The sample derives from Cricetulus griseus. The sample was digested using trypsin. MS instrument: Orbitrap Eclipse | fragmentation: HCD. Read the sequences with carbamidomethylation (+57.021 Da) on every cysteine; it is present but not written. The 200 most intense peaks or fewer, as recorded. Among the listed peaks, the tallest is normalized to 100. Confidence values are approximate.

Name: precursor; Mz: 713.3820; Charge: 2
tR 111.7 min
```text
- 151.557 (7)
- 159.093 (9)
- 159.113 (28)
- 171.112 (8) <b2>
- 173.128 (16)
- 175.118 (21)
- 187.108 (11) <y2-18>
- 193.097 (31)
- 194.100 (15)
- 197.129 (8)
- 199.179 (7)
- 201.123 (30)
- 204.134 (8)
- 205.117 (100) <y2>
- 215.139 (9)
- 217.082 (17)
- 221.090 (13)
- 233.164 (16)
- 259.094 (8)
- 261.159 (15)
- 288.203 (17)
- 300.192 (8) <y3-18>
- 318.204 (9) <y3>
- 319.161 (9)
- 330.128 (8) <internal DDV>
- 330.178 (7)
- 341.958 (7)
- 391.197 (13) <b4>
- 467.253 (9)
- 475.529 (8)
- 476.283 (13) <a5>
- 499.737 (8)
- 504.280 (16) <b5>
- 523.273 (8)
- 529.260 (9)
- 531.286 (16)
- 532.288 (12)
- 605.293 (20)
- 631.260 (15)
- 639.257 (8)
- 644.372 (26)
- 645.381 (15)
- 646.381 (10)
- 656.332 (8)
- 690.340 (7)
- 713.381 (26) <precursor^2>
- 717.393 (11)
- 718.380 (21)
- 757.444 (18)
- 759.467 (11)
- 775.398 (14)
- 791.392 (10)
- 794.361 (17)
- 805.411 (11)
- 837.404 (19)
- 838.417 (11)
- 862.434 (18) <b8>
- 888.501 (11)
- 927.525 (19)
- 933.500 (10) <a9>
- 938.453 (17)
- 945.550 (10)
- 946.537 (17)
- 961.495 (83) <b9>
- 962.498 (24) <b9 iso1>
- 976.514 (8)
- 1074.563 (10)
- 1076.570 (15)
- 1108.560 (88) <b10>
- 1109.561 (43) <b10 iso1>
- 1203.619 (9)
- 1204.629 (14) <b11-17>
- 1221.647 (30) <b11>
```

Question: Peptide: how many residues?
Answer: Residues: 13.

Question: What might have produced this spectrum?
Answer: GLYGIKDDVFLSV (0.99)